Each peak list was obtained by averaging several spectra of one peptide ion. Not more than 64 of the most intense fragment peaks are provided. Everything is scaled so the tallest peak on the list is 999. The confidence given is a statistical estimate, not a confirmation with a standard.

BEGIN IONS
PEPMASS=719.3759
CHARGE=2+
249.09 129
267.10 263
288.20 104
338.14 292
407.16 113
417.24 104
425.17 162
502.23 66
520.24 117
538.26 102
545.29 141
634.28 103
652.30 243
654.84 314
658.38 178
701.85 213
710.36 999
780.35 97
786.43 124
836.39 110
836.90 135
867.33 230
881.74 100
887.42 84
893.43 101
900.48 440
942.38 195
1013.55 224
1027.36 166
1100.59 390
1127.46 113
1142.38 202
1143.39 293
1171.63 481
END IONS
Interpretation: EHASLNQLQELR (prob. 0.99)
Mods: none
Molecular formula: C60H100N20O21
Calculated monoisotopic mass: 1436.7372 Da
Explained intensity: 74%
Bonds covered: 10 of 11
Residues the ladder does not order: L11-R12
Interpreted peaks: 288.20 -> y2 | 417.24 -> y3 | 545.29 -> y4 | 658.38 -> y5 | 786.43 -> y6 | 900.48 -> y7 | 1013.55 -> y8 | 1100.59 -> y9 | 1171.63 -> y10 | 654.84 -> y11^2 | 267.10 -> b2 | 338.14 -> b3 | 425.17 -> b4 | 538.26 -> b5 | 652.30 -> b6 | 780.35 -> b7 | 893.43 -> b8 | 249.09 -> b2-18 | 407.16 -> b4-18 | 520.24 -> b5-18 | 634.28 -> b6-18 | 502.23 -> b9-18^2 | 710.36 -> precursor-18^2

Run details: The specimen is from Zea mays. Precursor fragmentation: CID.